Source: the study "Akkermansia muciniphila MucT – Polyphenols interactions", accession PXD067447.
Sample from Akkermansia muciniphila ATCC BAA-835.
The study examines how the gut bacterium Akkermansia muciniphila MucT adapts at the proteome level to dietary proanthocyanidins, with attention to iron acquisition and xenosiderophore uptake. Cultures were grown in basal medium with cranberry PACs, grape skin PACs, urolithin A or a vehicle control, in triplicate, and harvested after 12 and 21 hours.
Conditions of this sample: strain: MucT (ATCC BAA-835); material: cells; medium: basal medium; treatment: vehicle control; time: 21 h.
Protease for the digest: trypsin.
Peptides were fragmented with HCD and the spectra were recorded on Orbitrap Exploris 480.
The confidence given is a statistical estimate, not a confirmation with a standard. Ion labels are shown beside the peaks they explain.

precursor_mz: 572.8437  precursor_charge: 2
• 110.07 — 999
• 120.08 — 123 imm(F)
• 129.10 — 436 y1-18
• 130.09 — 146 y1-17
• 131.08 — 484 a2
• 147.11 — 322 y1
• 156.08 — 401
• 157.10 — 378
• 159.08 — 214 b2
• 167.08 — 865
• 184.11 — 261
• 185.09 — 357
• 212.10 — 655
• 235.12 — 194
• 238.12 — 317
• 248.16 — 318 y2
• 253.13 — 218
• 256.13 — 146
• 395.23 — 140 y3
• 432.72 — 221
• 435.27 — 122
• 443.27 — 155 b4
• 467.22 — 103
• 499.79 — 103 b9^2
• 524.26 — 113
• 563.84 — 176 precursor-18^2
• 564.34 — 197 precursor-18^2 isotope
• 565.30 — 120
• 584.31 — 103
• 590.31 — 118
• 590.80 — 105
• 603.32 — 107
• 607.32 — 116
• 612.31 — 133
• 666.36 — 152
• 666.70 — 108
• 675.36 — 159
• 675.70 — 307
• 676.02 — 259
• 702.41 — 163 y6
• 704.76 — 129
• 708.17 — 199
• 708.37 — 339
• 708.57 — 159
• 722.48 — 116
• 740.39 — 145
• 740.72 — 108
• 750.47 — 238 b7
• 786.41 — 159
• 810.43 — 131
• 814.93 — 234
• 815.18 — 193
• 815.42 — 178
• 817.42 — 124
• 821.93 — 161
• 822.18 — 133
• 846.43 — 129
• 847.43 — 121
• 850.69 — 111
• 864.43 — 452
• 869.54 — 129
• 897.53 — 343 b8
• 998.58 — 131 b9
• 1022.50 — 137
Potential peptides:
1. TGKRPPIFTK | firm
PTMs: none; Molecular formula: C53H89N15O13; Intensity explained: 26%; Backbone bonds with an ion: 5 of 9; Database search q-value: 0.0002; Taxon: Akkermansia muciniphila; Neutral mass: 1143.673 Da; Order taken from the database: T1-G2, K3-R4, P5-I7